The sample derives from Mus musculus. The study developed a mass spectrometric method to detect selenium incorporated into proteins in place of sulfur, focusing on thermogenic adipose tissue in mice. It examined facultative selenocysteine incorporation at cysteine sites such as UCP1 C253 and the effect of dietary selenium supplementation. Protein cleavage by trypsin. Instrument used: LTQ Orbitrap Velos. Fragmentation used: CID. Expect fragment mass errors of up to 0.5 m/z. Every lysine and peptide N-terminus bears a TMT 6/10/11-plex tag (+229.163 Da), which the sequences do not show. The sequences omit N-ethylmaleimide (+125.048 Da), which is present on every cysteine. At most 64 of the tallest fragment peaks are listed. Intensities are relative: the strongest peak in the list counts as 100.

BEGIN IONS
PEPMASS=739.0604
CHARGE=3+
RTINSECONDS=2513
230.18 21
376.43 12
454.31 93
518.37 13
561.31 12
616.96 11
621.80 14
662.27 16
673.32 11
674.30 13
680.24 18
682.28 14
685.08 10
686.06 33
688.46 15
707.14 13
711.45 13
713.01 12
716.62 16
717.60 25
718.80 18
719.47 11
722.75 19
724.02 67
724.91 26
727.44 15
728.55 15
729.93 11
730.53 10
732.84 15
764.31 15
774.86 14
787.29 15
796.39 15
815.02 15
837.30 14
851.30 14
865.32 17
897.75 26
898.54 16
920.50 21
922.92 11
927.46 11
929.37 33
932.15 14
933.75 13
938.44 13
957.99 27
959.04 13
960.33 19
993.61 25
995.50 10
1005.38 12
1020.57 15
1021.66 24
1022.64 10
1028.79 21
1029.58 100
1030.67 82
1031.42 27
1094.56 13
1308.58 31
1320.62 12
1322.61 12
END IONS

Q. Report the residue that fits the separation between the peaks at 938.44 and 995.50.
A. Difference 57.06, in line with glycine (G) (residue mass 57.02).

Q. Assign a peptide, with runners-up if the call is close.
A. AGQTTYSGVVDCFRK
How sure: high, 99%
Also possible: nothing close

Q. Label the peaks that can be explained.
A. y1 (376.43); y4^2 (454.31); y6^2 (561.31); b5 (688.46); y10^2 (764.31); y11^2 (815.02); b6 (851.30); y12^2 (865.32); y13^2 (929.37); b7 (938.44); y14^2 (957.99); b8 (995.50); b9 (1094.56); b11 (1308.58)

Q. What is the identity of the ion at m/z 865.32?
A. What appears at m/z 865.32 is y12^2, namely the last 12 residues (TTYSGVVDCFRK), charge 2+.

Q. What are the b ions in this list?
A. b5, b6, b7, b8, b9 and b11.

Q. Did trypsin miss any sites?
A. Missed cleavage count: 1; located after R14.